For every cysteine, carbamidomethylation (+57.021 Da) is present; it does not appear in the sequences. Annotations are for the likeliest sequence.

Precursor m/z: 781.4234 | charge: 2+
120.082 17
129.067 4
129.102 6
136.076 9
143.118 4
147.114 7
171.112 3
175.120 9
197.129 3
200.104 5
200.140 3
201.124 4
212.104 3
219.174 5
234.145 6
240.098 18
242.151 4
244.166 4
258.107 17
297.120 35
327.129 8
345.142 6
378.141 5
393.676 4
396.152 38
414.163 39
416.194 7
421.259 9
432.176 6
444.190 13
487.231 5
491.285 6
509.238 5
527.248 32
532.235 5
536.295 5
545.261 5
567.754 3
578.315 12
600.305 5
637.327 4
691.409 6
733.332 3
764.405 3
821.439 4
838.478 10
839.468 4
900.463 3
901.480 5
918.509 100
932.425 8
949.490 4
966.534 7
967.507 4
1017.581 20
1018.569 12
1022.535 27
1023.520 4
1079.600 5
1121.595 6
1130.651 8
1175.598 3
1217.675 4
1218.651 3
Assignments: 175.120 (y1), 421.259 (y3), 637.327 (y5), 821.439 (y7), 918.509 (y8), 1017.581 (y9), 1130.651 (y10), 1217.675 (y11), 258.107 (b2), 345.142 (b3), 432.176 (b4), 545.261 (b5), 901.480 (y8-NH3), 240.098 (b2-H2O), 327.129 (b3-H2O), 414.163 (b4-H2O), 527.248 (b5-H2O), 197.129 (int. VP), 201.124 (int. SL), 120.082 (imm(F))
Top hit: [+27.9949]-TQSSLVPALTDFVR
Confidence: probable
Elemental formula: C69H112N18O23
Mass error: +11.2 ppm
Explained intensity: 50%
Backbone bonds with an ion: 9 of 13
Precursor neutral mass: 1560.832 Da
Residues the ladder does not order: T1-Q2, A8-L9, T10-D11, F12-V13

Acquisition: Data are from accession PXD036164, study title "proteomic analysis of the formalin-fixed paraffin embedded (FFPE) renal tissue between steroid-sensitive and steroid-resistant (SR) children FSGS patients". Source organism: Homo sapiens. Experimental condition: material: kidney biopsy, formalin-fixed paraffin-embedded; clinical group: focal segmental glomerulosclerosis (children). Enzyme: trypsin. Instrument: Q Exactive HF, HCD.